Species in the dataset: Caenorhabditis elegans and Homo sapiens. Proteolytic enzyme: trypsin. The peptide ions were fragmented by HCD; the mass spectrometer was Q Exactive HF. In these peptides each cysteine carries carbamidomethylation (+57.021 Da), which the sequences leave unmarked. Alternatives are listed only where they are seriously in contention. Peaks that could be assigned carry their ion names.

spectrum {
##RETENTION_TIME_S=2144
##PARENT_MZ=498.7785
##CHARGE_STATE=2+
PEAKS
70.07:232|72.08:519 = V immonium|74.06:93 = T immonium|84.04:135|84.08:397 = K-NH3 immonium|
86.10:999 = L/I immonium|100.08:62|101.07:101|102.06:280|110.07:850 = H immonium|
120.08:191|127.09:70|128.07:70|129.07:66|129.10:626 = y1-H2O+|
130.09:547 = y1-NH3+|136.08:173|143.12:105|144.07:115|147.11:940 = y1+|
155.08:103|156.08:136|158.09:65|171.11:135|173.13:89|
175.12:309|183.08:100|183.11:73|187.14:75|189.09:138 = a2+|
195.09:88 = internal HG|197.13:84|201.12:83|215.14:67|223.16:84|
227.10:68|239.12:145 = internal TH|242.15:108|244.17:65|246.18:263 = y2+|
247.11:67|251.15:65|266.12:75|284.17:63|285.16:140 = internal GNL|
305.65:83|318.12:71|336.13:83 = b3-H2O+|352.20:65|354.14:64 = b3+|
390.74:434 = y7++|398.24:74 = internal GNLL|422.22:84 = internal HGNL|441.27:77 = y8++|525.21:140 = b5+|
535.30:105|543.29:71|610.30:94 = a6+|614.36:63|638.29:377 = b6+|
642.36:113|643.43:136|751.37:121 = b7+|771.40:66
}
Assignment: DTHGNLLVK, near certain
Modifications: none; Elemental formula: C43H73N13O14; Theoretical neutral mass: 995.5400 Da; Intensity explained: 63%; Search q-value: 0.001; From protein: EGF-like domain-containing protein C02B10.3 (C02B10.3, O44443); Location: 24-32; Protein's organism: Caenorhabditis elegans; Stretches of unproven order: G4-N5